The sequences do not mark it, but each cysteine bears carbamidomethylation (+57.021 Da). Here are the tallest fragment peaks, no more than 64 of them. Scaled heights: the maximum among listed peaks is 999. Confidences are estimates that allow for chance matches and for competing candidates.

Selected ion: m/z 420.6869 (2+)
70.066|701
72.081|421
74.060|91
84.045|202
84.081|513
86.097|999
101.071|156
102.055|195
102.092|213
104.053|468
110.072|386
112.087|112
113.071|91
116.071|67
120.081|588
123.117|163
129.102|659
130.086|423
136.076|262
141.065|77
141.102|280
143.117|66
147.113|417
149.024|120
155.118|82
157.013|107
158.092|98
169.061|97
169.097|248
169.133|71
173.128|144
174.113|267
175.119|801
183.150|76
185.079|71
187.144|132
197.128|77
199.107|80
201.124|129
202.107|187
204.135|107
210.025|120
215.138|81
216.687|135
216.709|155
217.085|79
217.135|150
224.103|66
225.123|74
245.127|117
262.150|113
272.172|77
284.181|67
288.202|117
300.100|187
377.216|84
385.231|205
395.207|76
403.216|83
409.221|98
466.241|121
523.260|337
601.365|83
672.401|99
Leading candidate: EGMGGFSR
Confidence in the match: 0.99
Calculated monoisotopic mass: 839.3596 Da | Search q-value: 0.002 | Organism: Mus musculus | Precursor neutral mass: 839.359 Da | Residues the ladder does not order: E1-M3
Peak labels: 84.045 immonium E-H2O | 102.055 a1 | 104.053 immonium M | 112.087 immonium R-NH3 | 120.081 immonium F | 158.092 y1-NH3 | 169.061 b2-H2O | 175.119 y1 | 245.127 y2-NH3 | 262.150 y2 | 300.100 b3-H2O | 409.221 y3 | 466.241 y4 | 523.260 y5

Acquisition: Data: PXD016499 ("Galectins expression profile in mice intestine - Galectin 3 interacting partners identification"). The sample was prepared from Mus musculus. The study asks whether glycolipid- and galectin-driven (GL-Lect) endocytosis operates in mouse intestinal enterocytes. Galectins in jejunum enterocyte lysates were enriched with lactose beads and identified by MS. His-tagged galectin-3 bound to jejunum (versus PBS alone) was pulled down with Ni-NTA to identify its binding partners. Conditions of this sample: strain: C57BL/6; material: jejunum enterocytes. The sample was digested using trypsin. Fragmentation mode: HCD.